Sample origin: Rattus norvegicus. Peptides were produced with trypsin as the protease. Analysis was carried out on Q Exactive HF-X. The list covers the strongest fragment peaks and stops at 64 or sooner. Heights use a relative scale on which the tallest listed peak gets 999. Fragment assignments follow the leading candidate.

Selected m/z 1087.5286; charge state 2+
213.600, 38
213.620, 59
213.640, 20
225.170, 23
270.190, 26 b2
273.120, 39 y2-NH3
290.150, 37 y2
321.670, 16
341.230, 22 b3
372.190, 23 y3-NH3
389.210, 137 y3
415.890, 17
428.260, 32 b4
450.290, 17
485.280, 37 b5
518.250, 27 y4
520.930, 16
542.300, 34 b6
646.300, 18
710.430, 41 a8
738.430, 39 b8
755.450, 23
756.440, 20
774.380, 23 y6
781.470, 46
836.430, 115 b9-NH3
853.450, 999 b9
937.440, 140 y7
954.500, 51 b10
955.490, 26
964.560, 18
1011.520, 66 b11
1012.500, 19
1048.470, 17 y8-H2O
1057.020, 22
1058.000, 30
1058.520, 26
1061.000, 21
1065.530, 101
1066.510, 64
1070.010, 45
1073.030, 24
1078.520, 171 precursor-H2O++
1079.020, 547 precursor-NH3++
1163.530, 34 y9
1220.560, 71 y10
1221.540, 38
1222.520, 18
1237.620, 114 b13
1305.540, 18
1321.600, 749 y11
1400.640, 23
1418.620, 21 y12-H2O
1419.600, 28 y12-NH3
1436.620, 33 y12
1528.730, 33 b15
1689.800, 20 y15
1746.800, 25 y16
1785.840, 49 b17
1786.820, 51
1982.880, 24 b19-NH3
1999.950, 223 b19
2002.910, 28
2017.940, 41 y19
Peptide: RLASGGPVDTGPEYQQEVDR (0.99)
Elemental formula: C91H144N28O34
Bonds covered: 17 of 19
Protein match: ATP synthase peripheral stalk subunit F6, mitochondrial (Atp5pf, P21571)
Location: 54-73
Protein's organism: Rattus norvegicus
Observed mass: 2173.043 Da
Residues the ladder does not order: P7-V8, P12-E13